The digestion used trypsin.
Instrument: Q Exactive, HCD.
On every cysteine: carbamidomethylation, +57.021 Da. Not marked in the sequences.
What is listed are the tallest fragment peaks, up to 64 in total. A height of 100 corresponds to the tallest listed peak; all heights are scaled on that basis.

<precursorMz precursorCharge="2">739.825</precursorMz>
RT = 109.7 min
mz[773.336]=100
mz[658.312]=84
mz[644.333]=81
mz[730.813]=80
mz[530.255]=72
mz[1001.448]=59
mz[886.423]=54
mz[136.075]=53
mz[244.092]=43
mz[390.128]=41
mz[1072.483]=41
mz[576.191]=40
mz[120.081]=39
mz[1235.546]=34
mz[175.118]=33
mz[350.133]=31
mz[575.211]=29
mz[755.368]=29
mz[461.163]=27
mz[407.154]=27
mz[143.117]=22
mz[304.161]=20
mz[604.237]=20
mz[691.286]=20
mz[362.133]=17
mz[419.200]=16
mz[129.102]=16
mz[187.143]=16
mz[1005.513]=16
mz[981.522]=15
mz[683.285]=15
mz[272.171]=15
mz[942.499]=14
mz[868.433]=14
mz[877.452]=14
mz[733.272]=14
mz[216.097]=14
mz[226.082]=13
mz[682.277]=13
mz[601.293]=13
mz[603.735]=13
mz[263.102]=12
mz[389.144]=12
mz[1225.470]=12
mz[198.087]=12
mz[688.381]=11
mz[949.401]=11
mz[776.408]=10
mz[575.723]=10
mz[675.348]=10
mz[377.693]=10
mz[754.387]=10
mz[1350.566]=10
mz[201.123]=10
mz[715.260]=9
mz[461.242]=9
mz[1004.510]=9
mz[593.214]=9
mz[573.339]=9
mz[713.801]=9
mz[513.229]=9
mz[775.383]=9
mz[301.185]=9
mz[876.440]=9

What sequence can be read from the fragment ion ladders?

Since the precursor at m/z 739.825 has charge 2+, its neutral mass is 1477.635 Da.

y series, C-terminal residue first, counted from water plus a proton (19.018):
y1 175.118: +156.100 = R
y2 304.161: +129.043 = E
y4 530.255: +226.094 = a gap that fits E + P (order open)
y5 601.293: +71.038 = A
y6 658.312: +57.019 = G
y7 773.336: +115.024 = D
y8 886.423: +113.087 = L/I
y9 1001.448: +115.025 = D
y10 1072.483: +71.035 = A
y11 1235.546: +163.063 = Y
y12 1350.566: +115.020 = D
Beyond the last y ion, up to the whole peptide (MH+): 128.08 = Q

Starting from a proton (1.007), the b series reads from the N-terminus:
b2 244.092: +243.085 = a gap that fits D + Q, or E + N, or G + W (order open)
b3 407.154: +163.062 = Y
b ion 593.214: +186.060 = a gap that fits W, or A + D, or E + G (order open)

Reading, N- to C-terminus: QDYADLDGA{226.094}ER (unresolved stretches are given as masses). Mass does not tell L from I, so L stands for either.

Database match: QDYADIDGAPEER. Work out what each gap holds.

PE weighs 226.095, for the gap of 226.094.
Whole peptide: calculated 1477.632 Da, measured 1477.635.

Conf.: confident, 99%
Peak identities:
y1 +R 175.118
y2 +E 304.161
y4 +PE 530.255
y5 +A 601.293
y6 +G 658.312
y7 +D 773.336
y8 +I 886.423
y9 +D 1001.448
y10 +A 1072.483
y11 +Y 1235.546
y12 +D 1350.566
b2 +QD 244.092
b3 +Y 407.154
b5 +AD 593.214
y4-NH3 513.229
b2-H2O 226.082
b3-H2O 389.144
b3-NH3 390.128
b4-NH3 461.163
b5-H2O 575.211
b5-NH3 576.191
a2 216.097
parent-H2O^2+ 730.813
int(DYA) 350.133
Imm-Y 136.075